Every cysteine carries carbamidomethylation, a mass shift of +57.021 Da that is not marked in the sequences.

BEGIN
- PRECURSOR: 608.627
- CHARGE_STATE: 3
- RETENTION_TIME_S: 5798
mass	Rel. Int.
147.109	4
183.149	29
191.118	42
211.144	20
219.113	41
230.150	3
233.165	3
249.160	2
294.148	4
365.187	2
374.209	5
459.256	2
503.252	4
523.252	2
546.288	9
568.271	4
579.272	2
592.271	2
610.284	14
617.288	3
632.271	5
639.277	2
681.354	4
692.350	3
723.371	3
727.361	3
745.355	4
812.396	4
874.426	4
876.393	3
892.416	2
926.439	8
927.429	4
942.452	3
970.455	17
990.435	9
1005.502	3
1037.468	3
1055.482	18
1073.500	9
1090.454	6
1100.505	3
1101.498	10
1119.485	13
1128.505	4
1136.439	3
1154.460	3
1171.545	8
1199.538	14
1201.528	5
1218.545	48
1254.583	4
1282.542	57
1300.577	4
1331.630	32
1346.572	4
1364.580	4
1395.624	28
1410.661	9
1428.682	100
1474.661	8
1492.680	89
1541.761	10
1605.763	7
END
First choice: AFIPLYENMLSGTAM(ox)K with a sodium ion in place of a proton (+21.982 Da); the site is not settled
Certainty: probable
Protein: Cytosol aminopeptidase (g.23098, A0A1B6G7K8)
Position in protein: 317-332
Neutral mass: 1822.859 Da
Peak labels: [(294.148, "y2"), (365.187, "y3"), (523.252, "y5"), (610.284, "y6"), (723.371, "y7"), (1119.485, "y10"), (1282.542, "y11"), (1395.624, "y12"), (1492.680, "y13"), (1605.763, "y14"), (219.113, "b2"), (970.455, "b8"), (1101.498, "b9"), (230.150, "y2-CH4SO"), (459.256, "y5-CH4SO"), (546.288, "y6-CH4SO"), (592.271, "y6-H2O"), (1055.482, "y10-CH4SO"), (1218.545, "y11-CH4SO"), (1331.630, "y12-CH4SO"), (1428.682, "y13-CH4SO"), (1474.661, "y13-H2O"), (1541.761, "y14-CH4SO"), (191.118, "a2"), (183.149, "int(IP-CO)"), (211.144, "int(IP)"), (374.209, "int(PLY)"), (639.277, "int(PLYE(na)N)")]

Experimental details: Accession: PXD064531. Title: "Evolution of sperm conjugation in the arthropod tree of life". Sample conditions: organism: Cuerna striata; material: spermatostyles (pooled from several males); extract: SDS-PAGE gel slice, in-gel tryptic digest; fraction: gel slice 2. For digestion, trypsin was used. What were the spectra measured on? Orbitrap Fusion Lumos.